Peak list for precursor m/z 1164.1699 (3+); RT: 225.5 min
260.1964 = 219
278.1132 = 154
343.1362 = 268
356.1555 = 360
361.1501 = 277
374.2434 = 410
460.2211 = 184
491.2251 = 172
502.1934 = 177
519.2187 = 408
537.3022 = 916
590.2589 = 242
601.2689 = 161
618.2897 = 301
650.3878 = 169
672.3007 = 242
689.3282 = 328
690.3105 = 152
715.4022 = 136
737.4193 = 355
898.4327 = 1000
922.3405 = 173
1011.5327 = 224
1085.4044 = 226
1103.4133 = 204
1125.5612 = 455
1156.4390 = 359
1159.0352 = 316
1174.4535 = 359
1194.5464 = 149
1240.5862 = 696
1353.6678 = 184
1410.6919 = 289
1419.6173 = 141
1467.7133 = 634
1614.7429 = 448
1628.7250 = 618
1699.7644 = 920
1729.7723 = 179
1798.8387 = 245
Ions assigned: 260.1964 [y2] | 374.2434 [y3] | 537.3022 [y4] | 650.3878 [y5] | 737.4193 [y6] | 898.4327 [y7] | 1125.5612 [y9] | 1240.5862 [y10] | 1353.6678 [y11] | 1410.6919 [y12] | 1467.7133 [y13] | 1628.7250 [y14] | 1699.7644 [y15] | 1798.8387 [y16] | 1159.0352 [y21 2+] | 1194.5464 [y22 2+] | 361.1501 [b3] | 460.2211 [b4] | 1103.4133 [b9] | 1174.4535 [b10] | 343.1362 [b3-H2O] | 922.3405 [b8-H2O] | 1085.4044 [b9-H2O] | 1156.4390 [b10-H2O] | 278.1132 [internal-NY] | 356.1555 [internal-PSGN] | 519.2187 [internal-PSGNY] | 618.2897 [internal-PSGNYV]
Proposed peptide: SSWVM(ox)TC(cm)AYAPSGNYVAC(cm)GGLDNIC(cm)SIYNLK
Assignment confidence: confident
Elemental formula: C150H224N36O52S4
Share of listed intensity explained: 81%
Cleavages seen: 18 of 30
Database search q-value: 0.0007
Precursor neutral mass: 3489.488 Da
Order taken from the database: S1-W3, M5-Y9, P11-Y15, N23-I24, L30-K31

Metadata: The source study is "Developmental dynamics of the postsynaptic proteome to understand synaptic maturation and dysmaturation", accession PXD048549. The study's record names Callithrix jacchus and Mus musculus. Sample conditions: health: normal; time: adult; extract: postsynaptic density fraction. Digested with trypsin. Data were collected with HCD fragmentation on Q Exactive HF-X.